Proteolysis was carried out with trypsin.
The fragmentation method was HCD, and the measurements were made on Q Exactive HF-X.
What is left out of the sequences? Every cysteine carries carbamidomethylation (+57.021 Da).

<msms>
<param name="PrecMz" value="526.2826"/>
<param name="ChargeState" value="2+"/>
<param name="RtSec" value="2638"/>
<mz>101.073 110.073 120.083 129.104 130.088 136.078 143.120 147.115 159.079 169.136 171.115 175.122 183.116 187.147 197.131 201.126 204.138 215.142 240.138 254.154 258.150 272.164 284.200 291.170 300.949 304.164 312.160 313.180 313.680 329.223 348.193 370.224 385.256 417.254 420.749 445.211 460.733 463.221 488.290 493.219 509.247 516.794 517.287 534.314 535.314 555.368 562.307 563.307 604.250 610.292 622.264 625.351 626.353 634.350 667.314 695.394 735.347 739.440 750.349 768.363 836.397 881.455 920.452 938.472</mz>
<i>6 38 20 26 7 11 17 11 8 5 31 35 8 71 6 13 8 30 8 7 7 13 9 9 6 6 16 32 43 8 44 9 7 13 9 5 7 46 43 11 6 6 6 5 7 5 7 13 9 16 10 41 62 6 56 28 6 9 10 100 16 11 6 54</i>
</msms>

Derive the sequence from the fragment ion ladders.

Given a precursor m/z of 526.2826 and a charge of 2+, the neutral mass equals 1050.551 Da.

Stepping through the y ions from the C-terminus, beginning from water plus a proton (19.018):
y1 147.115: +128.097 = K
y2 204.138: +57.023 = G
y3 291.170: +87.032 = S
y4 348.193: +57.023 = G
y5 463.221: +115.028 = a gap consistent with D
y6 610.292: +147.071 = F
y7 667.314: +57.022 = G
y8 768.363: +101.049 = T
y9 881.455: +113.092 = L/I
y10 938.472: +57.017 = G
Remaining mass between the last y ion and MH+: 113.09 = L/I

b-ion series, N-terminus onward, starting at 1.007 (a proton):
b2 171.115: +170.108 = a gap, perhaps A + V, or G + L/I
b3 284.200: +113.085 = L/I

Result: LGLTGF(115.028 Da)GSGK, incomplete where a mass is shown. Read L as L or I.

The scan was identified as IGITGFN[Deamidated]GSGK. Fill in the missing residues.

- N[Deamidated]: calculated 115.027, observed 115.028
Calculated mass 1050.535 Da; observed 1050.551 Da.

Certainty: confident
Peak labels: imm(F) 120.08; y1-H2O 129.10; y1-NH3 130.09; a2 143.12; y1 147.12; b2 171.12; y2 204.14; internal GIT-H2O 254.15; internal GIT 272.16; b3 284.20; y3 291.17; y4 348.19; y5-H2O 445.21; y10-H2O 2+ 460.73; y5 463.22; y6 610.29; y7 667.31; y8-H2O 750.35; y8 768.36; y9 881.46; y10 938.47